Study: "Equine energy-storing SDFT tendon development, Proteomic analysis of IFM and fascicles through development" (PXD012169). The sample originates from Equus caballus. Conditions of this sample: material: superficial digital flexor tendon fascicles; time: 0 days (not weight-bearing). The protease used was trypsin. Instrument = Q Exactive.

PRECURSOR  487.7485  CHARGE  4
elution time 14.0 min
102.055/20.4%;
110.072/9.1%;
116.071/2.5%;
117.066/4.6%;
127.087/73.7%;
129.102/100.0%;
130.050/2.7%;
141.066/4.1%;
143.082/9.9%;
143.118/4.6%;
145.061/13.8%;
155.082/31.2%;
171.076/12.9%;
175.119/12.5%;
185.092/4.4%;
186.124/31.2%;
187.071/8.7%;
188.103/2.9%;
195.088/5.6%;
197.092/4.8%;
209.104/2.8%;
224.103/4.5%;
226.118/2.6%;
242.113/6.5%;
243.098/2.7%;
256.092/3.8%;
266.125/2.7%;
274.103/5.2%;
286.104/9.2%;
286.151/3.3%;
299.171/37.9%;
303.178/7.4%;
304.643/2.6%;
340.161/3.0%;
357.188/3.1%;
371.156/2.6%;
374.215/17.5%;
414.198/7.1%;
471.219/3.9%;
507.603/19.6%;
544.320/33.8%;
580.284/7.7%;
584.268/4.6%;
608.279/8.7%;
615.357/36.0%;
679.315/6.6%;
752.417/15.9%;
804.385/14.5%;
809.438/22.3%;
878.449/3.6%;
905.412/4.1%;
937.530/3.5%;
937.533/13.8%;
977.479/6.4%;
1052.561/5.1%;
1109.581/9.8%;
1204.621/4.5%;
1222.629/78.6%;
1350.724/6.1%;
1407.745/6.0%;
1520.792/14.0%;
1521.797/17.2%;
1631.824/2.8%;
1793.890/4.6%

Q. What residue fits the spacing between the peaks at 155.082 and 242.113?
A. Here the gap is 87.031, a match for serine (S) with its residue mass of 87.032.

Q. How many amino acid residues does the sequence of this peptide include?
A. Its length is 21 residues.

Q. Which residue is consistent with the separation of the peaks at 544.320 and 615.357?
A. Observed 71.037, residue mass 71.037, matched to alanine (A).

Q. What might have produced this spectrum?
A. GPSGEP[Oxidation]GKP[Oxidation]GDKGHAGLAGAR - high

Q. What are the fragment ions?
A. 102.055 = imm E, 110.072 = imm H, 117.066 = internal SG-CO, 127.087 = a2, 143.082 = internal P[Oxidation]G-CO, 145.061 = internal SG, 155.082 = b2, 171.076 = internal P[Oxidation]G, 175.119 = y1, 185.092 = internal PS, 186.124 = internal GK, 187.071 = internal GE, 195.088 = internal GH, 209.104 = internal HA, 224.103 = b3-H2O, 242.113 = b3, 243.098 = internal EP[Oxidation], 256.092 = internal SGE-H2O, 266.125 = internal GHA, 274.103 = internal SGE, 286.104 = internal P[Oxidation]GD, 286.151 = y3-NH3, 299.171 = internal P[Oxidation]GK, 303.178 = y3, 357.188 = y4-NH3, 371.156 = internal PSGE, 374.215 = y4, 414.198 = internal KP[Oxidation]GD, 471.219 = internal P[Oxidation]GDKG, 507.603 = y16(3+), 544.320 = y6, 584.268 = internal P[Oxidation]GKP[Oxidation]GD, 608.279 = internal P[Oxidation]GDKGH, 615.357 = y7, 752.417 = y8, 809.438 = y9, 937.533 = y10, 1052.561 = y11, 1109.581 = y12, 1204.621 = y13-H2O, 1222.629 = y13, 1350.724 = y14, 1407.745 = y15, 1520.792 = y16, 1521.797 = y16 M+1, 1631.824 = y17-H2O, 1793.890 = y19

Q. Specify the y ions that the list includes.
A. y1, y3, y4, y6, y7, y8, y9, y10, y11, y12, y13, y14, y15, y16 and y19.

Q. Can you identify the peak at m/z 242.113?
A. The ion observed at m/z 242.113 is b3. It represents the first 3 residues (GPS), charge 1+.

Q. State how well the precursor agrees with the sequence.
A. Referenced to the computed m/z of 487.7462, the error is +4.6 ppm.

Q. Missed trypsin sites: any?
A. Cleavage was missed after K12, for a total of 1.